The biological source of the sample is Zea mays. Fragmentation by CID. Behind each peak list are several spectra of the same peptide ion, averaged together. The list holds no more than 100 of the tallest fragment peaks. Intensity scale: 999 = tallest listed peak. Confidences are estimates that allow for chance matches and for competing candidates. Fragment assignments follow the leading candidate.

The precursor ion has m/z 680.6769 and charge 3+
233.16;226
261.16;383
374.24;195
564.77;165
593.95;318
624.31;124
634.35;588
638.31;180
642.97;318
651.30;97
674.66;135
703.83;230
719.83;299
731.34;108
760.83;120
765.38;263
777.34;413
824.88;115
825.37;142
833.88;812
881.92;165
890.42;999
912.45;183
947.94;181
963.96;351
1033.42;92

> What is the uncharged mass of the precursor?
2039.009 Da = 3 × (m/z − 1.00728).

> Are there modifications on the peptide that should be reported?
No, there is none to report.

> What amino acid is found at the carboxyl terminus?
Lysine, symbol K.

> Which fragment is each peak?
634.35: y5, 765.38: y6 +M, 912.45: y7 +F, 651.30: y10²⁺ +HDH, 719.83: y11²⁺ +H, 777.34: y12²⁺ +D, 593.95: y14³⁺ +IL, 963.96: y15²⁺ +F, 642.97: y15³⁺, 261.16: b2 +LF, 374.24: b3 +I, 564.77: b9²⁺, 638.31: b10²⁺ +F, 703.83: b11²⁺ +M, 833.88: b13²⁺ +PY, 890.42: b14²⁺ +L, 825.37: y13-NH3²⁺, 881.92: y14-NH3²⁺, 824.88: b13-H2O²⁺, 233.16: a2, 674.66: precursor-H2O³⁺

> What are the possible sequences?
{"LFILDHHDHFMPYLNK": "99%"}